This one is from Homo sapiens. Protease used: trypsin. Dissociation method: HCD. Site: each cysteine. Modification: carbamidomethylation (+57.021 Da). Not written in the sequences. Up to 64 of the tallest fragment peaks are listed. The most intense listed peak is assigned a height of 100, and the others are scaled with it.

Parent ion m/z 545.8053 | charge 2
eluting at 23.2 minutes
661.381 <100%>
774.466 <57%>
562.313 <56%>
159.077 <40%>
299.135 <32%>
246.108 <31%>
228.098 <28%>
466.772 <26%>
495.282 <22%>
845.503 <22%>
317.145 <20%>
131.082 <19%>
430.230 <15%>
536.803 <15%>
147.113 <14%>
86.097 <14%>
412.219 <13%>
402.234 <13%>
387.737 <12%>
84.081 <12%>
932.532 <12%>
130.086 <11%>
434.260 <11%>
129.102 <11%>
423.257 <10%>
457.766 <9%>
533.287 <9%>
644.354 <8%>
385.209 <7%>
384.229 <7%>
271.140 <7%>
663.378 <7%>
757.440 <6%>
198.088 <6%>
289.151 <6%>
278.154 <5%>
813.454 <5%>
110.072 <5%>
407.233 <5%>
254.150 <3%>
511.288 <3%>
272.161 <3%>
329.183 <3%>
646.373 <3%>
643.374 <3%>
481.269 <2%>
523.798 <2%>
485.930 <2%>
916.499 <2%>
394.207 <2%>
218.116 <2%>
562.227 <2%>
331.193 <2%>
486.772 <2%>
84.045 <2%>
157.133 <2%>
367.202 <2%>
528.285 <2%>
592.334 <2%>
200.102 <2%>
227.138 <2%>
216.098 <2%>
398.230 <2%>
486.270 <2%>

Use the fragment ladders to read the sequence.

The precursor sits at m/z 545.8053 with charge 2+, so the neutral mass is 1089.596 Da.

y ions: C-terminus first, starting mass water plus a proton (19.018):
y1 147.113: +128.095 = K
y2 278.154: +131.041 = M
y4 562.313: +284.159 = tentatively Q + R, order unknown
y5 661.381: +99.068 = V
y6 774.466: +113.085 = L/I
y7 845.503: +71.037 = A
y8 932.532: +87.029 = S
MH+ exceeds the last y ion by 158.07, corresponding to tentatively A + S, or G + T, order unknown

Series: b; read from: N-terminus; start: a proton (1.007):
b2 159.077: +158.070 = tentatively A + S, or G + T, order unknown
b3 246.108: +87.031 = S
b4 317.145: +71.037 = A
b5 430.230: +113.085 = L/I
b ion 813.454: +383.224 = an unresolved gap
Last b ion to whole peptide (MH+, less water): 259.14 = tentatively K + M, order unknown

Combined: <158.070>SALV<284.159>MK. These steps give only the mass of each gap. L is written for L/I.

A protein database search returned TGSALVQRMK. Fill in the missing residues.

158.070 Da is TG, whose residues add up to 158.069.
284.159 Da is QR, whose residues add up to 284.160.
The peptide's calculated mass is 1089.596 Da.

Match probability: 99%
Annotated peaks:
84.045 → Imm-Q-NH3
84.081 → Imm-K-NH3
86.097 → Imm-L/I
129.102 → y1-H2O
130.086 → y1-NH3
131.082 → a2
147.113 → y1
159.077 → b2
198.088 → internal GSA-H2O
216.098 → internal GSA
218.116 → a3
228.098 → b3-H2O
246.108 → b3
254.150 → internal SAL-H2O
272.161 → internal SAL
278.154 → y2
289.151 → a4
299.135 → b4-H2O
317.145 → b4
329.183 → internal GSAL
331.193 → y5^2
387.737 → y6^2
398.230 → b8-H2O^2
402.234 → a5
407.233 → b8^2
412.219 → b5-H2O
423.257 → y7^2
430.230 → b5
457.766 → y8-H2O^2
466.772 → y8^2
486.772 → y9-NH3^2
495.282 → y9^2
511.288 → b6-H2O
536.803 → precursor-H2O^2
562.313 → y4
644.354 → y5-NH3
661.381 → y5
757.440 → y6-NH3
774.466 → y6
813.454 → b8
845.503 → y7
932.532 → y8